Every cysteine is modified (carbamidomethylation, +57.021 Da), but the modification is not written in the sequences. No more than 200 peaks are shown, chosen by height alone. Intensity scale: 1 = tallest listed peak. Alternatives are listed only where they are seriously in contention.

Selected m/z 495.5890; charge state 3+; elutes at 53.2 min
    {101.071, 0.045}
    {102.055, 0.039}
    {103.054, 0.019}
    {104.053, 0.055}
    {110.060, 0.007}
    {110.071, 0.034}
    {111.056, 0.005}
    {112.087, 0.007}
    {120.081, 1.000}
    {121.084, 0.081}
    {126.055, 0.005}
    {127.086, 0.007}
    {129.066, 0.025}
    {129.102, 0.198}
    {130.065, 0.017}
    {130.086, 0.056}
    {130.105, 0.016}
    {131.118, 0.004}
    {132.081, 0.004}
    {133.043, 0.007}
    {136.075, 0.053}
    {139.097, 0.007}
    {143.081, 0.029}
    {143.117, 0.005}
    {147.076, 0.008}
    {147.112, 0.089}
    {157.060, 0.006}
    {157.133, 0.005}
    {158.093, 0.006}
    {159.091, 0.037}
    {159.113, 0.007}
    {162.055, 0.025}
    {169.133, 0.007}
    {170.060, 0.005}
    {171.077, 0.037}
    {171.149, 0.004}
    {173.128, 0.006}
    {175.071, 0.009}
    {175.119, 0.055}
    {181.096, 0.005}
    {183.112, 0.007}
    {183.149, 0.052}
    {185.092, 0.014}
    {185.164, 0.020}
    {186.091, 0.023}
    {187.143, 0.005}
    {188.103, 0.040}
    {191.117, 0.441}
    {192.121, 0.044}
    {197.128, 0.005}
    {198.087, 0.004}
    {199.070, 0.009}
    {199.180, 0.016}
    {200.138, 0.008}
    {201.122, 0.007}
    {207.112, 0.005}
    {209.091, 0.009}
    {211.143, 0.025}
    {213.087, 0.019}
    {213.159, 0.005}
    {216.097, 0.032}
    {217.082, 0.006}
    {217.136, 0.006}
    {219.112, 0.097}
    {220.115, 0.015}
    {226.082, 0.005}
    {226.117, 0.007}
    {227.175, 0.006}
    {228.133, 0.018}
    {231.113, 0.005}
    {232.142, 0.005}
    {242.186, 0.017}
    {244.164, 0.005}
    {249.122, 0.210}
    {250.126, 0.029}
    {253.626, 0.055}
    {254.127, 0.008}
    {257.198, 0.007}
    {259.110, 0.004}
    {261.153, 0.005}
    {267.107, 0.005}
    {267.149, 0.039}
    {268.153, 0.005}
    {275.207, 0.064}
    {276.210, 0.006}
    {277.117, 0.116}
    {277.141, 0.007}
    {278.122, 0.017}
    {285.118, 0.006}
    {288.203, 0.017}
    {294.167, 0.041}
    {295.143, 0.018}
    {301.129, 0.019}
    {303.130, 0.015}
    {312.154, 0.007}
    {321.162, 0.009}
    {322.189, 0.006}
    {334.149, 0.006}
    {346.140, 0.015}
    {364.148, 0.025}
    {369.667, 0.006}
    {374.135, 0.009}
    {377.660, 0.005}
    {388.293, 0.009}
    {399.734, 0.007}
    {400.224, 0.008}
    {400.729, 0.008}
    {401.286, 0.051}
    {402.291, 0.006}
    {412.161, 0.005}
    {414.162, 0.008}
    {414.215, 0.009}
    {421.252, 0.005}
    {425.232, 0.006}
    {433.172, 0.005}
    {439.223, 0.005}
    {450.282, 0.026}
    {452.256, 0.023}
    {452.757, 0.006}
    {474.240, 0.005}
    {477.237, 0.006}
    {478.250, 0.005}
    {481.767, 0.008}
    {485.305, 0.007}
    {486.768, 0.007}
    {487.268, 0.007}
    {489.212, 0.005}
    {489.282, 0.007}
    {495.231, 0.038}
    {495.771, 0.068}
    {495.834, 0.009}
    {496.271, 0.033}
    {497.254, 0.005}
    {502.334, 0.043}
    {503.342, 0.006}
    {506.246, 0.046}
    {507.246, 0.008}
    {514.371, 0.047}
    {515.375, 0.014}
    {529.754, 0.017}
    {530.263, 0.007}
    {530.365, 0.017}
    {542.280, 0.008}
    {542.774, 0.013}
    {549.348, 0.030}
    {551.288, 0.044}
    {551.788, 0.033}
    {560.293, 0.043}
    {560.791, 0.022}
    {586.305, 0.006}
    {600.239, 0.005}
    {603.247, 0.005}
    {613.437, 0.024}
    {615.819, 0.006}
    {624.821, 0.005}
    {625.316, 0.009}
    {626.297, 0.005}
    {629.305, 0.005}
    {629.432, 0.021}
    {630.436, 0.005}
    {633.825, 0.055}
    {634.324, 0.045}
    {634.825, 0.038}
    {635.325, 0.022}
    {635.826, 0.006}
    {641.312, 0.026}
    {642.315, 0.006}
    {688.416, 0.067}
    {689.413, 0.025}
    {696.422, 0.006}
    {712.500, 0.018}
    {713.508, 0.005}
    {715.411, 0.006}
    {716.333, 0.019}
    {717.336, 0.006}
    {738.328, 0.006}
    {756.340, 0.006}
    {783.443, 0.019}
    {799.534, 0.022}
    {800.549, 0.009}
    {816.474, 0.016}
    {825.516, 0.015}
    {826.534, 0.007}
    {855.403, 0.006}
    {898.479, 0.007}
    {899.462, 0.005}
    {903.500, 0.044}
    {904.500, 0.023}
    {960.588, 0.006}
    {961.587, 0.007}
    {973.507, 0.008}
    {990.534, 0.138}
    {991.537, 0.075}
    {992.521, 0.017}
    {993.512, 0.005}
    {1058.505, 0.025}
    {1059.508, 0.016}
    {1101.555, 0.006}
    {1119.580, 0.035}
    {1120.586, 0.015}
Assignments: Q immonium = 101.071, E immonium = 102.055, F immonium = 120.081, F immonium+i = 121.084, y1-H2O = 129.102, y1-NH3 = 130.086, y1-H2O+i = 130.105, int. SS-CO = 147.076, y1 = 147.112, int. SS-H2O = 157.060, W immonium = 159.091, int. SS = 175.071, int. SQ-CO = 188.103, a2 = 191.117, a2+i = 192.121, int. SQ-H2O = 198.087, int. ES-H2O = 199.070, int. NI-CO = 200.138, int. SQ = 216.097, int. ES = 217.082, b2 = 219.112, b2+i = 220.115, int. NI = 228.133, int. IK = 242.186, int. FE-CO = 249.122, int. FE-CO+i = 250.126, y2-H2O = 257.198, int. FF-CO = 267.149, int. FF-CO+i = 268.153, y2 = 275.207, y2+i = 276.210, int. FE = 277.117, int. FE+i = 278.122, int. SSQ-H2O = 285.118, int. FF = 295.143, int. WN = 301.129, int. SSQ = 303.130, int. FES-H2O = 346.140, int. FES = 364.148, y3 = 388.293, y6-NH3^2 = 400.224, y6-NH3^2+i = 400.729, int. WNI = 414.215, y7^2 = 452.256, y7^2+i = 452.757, y4-NH3 = 485.305, y8-H2O^2 = 486.768, y8-H2O^2+i = 487.268, int. SSQW = 489.212, y4 = 502.334, y4+i = 503.342, y9-H2O^2 = 551.288, y9-H2O^2+i = 551.788, y9^2 = 560.293, y9^2+i = 560.791, y10-H2O^2 = 624.821, y10-NH3^2 = 625.316, y10^2 = 633.825, y10^2+i = 634.324, y10^2+2i = 634.825, y10^2+3i = 635.325, y5 = 688.416, y5+i = 689.413, y6 = 816.474, y7 = 903.500, y7+i = 904.500, y8-NH3 = 973.507, y8 = 990.534, y8+i = 991.537, y9-H2O = 1101.555, y9 = 1119.580, y9+i = 1120.586
Assignment: AFFESSQWNIKK
Confidence in the match: 99%
Mods: none
Monoisotopic mass: 1483.7460 Da
Precursor error: -0.5 ppm
Share of listed intensity explained: 68%
Backbone bonds with an ion: 10 of 11
Protein match: Outer dynein arm-docking complex subunit 3 (ODAD3, A5D8V7)

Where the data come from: The specimen is from Homo sapiens. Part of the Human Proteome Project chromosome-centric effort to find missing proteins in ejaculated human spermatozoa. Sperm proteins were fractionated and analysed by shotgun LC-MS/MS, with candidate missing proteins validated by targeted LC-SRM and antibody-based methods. The protein sample was treated with trypsin for digestion. The technique used to fragment the peptides was HCD.